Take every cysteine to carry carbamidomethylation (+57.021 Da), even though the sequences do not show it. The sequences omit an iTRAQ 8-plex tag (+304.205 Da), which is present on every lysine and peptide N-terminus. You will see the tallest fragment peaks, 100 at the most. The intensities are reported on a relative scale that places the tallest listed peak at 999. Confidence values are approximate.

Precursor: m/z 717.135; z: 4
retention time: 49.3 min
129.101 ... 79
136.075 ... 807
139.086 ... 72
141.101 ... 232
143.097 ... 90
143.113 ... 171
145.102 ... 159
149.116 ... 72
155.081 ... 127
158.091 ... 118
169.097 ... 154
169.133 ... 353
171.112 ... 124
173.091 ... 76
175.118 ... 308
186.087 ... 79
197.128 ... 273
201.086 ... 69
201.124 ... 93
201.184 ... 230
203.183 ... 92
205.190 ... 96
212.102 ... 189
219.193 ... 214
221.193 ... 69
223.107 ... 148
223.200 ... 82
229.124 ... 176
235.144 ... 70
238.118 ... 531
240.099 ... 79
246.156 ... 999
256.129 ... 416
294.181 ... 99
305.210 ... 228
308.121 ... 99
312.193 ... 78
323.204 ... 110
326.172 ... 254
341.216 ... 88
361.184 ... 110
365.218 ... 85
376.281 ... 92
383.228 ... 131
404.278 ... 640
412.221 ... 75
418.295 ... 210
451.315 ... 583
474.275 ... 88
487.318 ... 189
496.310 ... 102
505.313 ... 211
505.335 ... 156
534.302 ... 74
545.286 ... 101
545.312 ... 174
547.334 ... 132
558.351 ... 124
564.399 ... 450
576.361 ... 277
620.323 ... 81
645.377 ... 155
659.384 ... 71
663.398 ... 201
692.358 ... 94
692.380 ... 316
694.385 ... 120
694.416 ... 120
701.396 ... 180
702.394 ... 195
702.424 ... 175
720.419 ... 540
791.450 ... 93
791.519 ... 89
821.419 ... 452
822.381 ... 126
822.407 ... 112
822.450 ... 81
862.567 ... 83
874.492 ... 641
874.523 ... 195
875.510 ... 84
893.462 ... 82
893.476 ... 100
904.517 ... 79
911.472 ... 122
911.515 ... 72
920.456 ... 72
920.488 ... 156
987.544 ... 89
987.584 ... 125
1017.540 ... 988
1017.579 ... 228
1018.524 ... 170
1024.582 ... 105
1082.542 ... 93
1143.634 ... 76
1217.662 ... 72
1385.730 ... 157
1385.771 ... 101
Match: VTASGPGLSSYGVPASLPVEFAIDAR
Chance of being right: 0.99
Mods: only the fixed ones
Elemental formula: C122[13C]7H205N32[15N]O40
Calculated monoisotopic mass: 2864.5227 Da
Explained intensity: 58%
Bonds covered: 18 of 25
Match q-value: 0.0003
Neutral mass: 2864.511 Da
Order not fixed by the main ion series: P6-G7, S9-V13, P14-A15, S16-L17
Peaks accounted for: imm. Y 136.075, int. PA-CO 141.101, int. GP 155.081, y1-NH3 158.091, int. PA 169.097, int. VP-CO 169.133, int. GL 171.112, int. TA 173.091, y1 175.118, int. VP 197.128, int. LS 201.124, int. GPG 212.102, y4-NH3 2+ 229.124, int. PAS-H2O 238.118, y2 246.156, int. PAS 256.129, int. PVE 326.172, y3 361.184, a1 376.281, b1 404.278, y4 474.275, b2-H2O 487.318, b2 505.335, y5 545.312, b3-H2O 558.351, b3 576.361, b4-H2O 645.377, b4 663.398, y6 692.380, b5 720.419, y7 821.419, b7 874.492, y8 920.488, b8 987.584, y9 1017.540, b10-H2O 1143.634, y11 1217.662, y13 1385.730

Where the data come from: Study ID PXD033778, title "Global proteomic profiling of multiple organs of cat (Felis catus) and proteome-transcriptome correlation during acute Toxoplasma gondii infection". Sample: Felis catus. The sample: time: 7 days post-infection. Digestion of the proteins employed trypsin. The mass spectrometer used for acquisition was TripleTOF 5600.